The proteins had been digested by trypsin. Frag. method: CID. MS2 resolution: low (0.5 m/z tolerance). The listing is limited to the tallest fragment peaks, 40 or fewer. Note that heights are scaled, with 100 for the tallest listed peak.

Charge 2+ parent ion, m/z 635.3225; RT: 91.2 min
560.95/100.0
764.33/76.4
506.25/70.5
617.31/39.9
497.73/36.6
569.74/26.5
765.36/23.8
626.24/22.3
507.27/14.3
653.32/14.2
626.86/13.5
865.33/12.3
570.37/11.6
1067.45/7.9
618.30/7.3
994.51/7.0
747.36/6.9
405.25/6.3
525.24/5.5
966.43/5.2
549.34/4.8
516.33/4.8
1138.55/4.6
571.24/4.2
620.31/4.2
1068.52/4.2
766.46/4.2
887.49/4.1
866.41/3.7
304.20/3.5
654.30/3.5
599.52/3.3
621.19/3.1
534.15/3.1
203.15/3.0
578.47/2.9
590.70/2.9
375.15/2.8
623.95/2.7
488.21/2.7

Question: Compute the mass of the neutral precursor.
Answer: It is 1268.630 Da, since (m/z − 1.00728) × 2 gives that value.

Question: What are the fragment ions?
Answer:
mz,ion
203.15,y_2
304.20,y_3
405.25,y_4
506.25,y_5
653.32,y_6
375.15,b_3
617.31,b_5
764.33,b_6
865.33,b_7
966.43,b_8
1067.45,b_9
1138.55,b_10
488.21,y_5-H2O
747.36,b_6-NH3
626.24,prec-H2O^2
507.27,y_5 isotope
618.30,b_5 isotope
654.30,y_6 isotope
765.36,b_6 isotope
866.41,b_7 isotope
1068.52,b_9 isotope

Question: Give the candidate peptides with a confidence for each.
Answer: {"M[Oxidation]LNELFTTTAI": "very strong"}